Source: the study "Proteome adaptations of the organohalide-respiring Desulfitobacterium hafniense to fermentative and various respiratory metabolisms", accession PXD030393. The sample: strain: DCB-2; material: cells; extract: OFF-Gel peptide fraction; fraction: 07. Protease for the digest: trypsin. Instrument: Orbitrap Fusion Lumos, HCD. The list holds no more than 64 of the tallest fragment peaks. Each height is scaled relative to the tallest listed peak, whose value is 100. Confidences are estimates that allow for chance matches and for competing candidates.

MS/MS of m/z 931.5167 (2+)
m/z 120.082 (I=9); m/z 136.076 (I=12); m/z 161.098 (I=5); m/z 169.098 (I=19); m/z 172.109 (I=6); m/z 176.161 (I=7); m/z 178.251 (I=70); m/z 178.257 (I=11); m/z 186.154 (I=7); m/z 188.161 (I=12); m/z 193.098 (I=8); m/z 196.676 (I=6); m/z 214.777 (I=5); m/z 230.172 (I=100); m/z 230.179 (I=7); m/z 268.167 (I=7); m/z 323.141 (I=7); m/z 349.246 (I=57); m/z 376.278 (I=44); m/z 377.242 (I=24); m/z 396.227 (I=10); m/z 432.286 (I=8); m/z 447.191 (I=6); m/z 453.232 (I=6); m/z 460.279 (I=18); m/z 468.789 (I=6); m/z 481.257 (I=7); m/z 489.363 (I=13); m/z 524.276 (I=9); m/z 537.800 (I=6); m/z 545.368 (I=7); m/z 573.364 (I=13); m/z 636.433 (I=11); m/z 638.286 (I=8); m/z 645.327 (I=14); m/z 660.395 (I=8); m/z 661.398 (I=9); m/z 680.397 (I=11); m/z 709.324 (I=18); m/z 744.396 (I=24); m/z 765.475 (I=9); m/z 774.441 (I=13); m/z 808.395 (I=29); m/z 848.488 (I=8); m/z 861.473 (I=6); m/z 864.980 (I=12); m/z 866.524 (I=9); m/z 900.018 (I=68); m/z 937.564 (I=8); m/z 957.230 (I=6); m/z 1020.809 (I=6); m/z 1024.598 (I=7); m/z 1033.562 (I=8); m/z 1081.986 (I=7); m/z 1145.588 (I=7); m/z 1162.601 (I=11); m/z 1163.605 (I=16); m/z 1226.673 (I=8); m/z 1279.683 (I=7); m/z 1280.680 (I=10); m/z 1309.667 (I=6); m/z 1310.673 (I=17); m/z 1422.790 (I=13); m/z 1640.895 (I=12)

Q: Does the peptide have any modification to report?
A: Yes. Present: a TMT 6/10/11-plex tag on the N-terminus, oxidation on M2 and a TMT 6/10/11-plex tag on K12.

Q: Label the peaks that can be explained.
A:
  376.28 y1 +K[+229.1629]
  489.36 y2 +I
  636.43 y3 +F
  765.48 y4 +E
  866.52 y5 +T
  937.56 y6 +A
  1024.60 y7 +S
  377.24 b1 +[+229.1629]-F
  524.28 b2 +M[+15.9949]
  460.28 y6-H2O 2+
  573.36 b3-CH4SO
  660.40 b4-CH4SO
  774.44 b5-CH4SO
  861.47 b6-CH4SO
  1033.56 b8-CH4SO
  1162.60 b9-CH4SO
  1309.67 b10-CH4SO
  349.25 a1
  120.08 F immonium
  230.17 intact tag
  1163.61 b9-CH4SO 13C

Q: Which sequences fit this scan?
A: [+229.1629]-FM[+15.9949]LSNSATEFIK[+229.1629], almost certain, 99%

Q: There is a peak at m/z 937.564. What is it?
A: m/z 937.564 is identified as y6, representing the last 6 residues (ATEFIK), charge 1+.

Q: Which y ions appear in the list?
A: y1, y2, y3, y4, y5, y6 and y7.